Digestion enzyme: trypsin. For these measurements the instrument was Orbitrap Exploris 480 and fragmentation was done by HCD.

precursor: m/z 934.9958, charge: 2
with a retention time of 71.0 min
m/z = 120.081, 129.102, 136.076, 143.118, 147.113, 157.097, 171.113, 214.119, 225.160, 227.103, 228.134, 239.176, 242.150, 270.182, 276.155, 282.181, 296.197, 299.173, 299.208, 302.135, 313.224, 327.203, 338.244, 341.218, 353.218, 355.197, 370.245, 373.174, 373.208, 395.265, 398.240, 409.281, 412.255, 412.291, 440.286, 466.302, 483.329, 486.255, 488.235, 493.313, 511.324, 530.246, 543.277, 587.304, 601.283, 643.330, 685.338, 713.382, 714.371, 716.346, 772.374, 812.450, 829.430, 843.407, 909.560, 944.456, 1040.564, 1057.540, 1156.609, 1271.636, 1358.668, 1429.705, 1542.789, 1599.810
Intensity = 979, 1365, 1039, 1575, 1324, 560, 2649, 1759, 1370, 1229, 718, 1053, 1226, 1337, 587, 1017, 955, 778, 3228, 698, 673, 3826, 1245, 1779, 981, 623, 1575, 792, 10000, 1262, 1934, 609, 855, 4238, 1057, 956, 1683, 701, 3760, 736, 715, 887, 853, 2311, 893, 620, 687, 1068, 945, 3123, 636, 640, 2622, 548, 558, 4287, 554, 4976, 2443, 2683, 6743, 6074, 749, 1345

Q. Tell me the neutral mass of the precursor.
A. 1867.977 Da [(m/z − 1.00728) × 2].

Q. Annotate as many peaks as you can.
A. y1 +K 147.113, y2 +E 276.155, y3 +P 373.208, y4 +D 488.235, y5 +V 587.304, y6 +E 716.346, y7 +I 829.430, y8 +D 944.456, y9 +I 1057.540, y10 +V 1156.609, y11 +D 1271.636, y12 +S 1358.668, y13 +A 1429.705, y14 +L 1542.789, y15 +G 1599.810, b2 +LG 171.113, b3 +V 270.182, b4 +G 327.203, b5 +L 440.286, b6 +A 511.324, b8 +SD 713.382, b9 +V 812.450, b11 +ID 1040.564, y1-H2O 129.102, y3-H2O 355.197, b6-H2O 493.313, a2 143.118, a4 299.208, a5 412.291, a6 483.329, internal GV 157.097, internal GVG 214.119, internal PE 227.103, internal GLA 242.150, internal SDV 302.135, internal VGLA 341.218, internal ASDV 373.174

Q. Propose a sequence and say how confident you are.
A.
  LGVGLASDVIDIEVDPEK | almost certain, 99%